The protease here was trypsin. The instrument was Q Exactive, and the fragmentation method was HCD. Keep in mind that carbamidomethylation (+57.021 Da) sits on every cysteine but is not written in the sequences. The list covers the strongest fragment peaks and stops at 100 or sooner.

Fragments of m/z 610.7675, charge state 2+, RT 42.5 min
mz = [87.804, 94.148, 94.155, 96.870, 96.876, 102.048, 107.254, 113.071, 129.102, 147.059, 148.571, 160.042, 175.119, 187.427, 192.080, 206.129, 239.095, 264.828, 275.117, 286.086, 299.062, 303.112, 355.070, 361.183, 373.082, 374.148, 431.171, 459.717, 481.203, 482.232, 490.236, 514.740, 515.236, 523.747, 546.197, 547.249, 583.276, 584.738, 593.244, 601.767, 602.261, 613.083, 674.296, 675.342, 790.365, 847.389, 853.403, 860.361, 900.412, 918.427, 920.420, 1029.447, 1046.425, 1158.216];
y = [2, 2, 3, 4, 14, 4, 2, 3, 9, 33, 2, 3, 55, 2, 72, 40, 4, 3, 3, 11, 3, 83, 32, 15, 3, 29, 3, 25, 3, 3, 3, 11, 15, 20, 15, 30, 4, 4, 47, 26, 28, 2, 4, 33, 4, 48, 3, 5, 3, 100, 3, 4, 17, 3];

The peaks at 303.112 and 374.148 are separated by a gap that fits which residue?
Gap of 71.036 observed, consistent with residue mass 71.037 for alanine (A).

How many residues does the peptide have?
11 residues in total.

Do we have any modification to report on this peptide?
Yes, the following: carbamylation on the N-terminus.

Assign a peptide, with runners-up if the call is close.
(carb)-MQAGDKGEADR (confidence 85%)

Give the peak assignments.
{"a1": 147.059, "y1": 175.119, "a2": 275.117, "b2-17": 286.086, "b2": 303.112, "y3": 361.183, "b3": 374.148, "b4": 431.171, "y9^2+": 459.717, "y10-18^2+": 514.740, "y10-17^2+": 515.236, "y10^2+": 523.747, "b5": 546.197, "y5": 547.249, "precursor-18^2+": 601.767, "precursor-17^2+": 602.261, "b6": 674.296, "y6": 675.342, "y7": 790.365, "y8": 847.389, "b8": 860.361, "y9-18": 900.412, "y9": 918.427, "b10": 1046.425}

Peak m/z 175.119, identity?
What appears at m/z 175.119 is y1, namely the last residue (R), charge 1+.

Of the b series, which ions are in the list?
b2, b3, b4, b5, b6, b8 and b10.